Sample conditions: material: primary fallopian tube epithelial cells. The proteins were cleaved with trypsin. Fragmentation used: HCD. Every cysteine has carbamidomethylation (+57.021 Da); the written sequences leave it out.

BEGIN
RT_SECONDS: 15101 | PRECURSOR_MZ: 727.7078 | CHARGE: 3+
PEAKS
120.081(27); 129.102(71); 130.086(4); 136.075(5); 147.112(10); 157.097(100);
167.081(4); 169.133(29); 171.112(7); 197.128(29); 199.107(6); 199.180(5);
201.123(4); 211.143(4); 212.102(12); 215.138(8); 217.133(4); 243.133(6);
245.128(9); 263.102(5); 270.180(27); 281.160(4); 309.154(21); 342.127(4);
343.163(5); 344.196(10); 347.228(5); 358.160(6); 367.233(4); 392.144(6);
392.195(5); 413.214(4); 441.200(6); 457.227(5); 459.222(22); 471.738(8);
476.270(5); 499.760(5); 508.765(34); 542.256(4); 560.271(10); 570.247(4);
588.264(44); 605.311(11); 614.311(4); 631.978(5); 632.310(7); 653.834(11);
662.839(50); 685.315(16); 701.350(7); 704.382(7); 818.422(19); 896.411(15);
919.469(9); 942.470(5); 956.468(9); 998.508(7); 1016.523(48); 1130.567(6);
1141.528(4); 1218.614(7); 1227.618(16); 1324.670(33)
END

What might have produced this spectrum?
(+43.01)-ILPVFDEPPNPTNVEESLK
ID confidence: almost certain, 99%

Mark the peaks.
120.081 F immonium | 129.102 a1 | 130.086 y1-17 | 147.112 y1 | 157.097 b1 | 169.133 int. PV-28 | 171.112 int. PT-28 | 197.128 int. PV | 199.107 int. PT | 201.123 int. SL | 211.143 int. LP | 212.102 int. PN | 263.102 int. FD | 270.180 b2 | 309.154 int. PPN | 342.127 int. DEP | 343.163 int. NVE | 344.196 int. PVF | 347.228 y3 | 358.160 int. VEE | 367.233 b3 | 392.144 int. FDE | 459.222 int. PVFD | 476.270 y4 | 499.760 y9-18^2+ | 508.765 y9^2+ | 588.264 int. PVFDE | 605.311 y5 | 614.311 y11^2+ | 653.834 y12-18^2+ | 662.839 y12^2+ | 685.315 int. PVFDEP | 704.382 y6 | 818.422 y7 | 919.469 y8 | 956.468 y17^2+ | 998.508 y9-18 | 1016.523 y9 | 1130.567 y10 | 1227.618 y11 | 1324.670 y12

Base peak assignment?
The ion observed at m/z 157.097 is b1. It represents the first residue (I), charge 1+.

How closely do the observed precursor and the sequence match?
Calculated m/z: 727.7073; error: +0.7 ppm.

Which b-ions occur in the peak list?
b1, b2 and b3.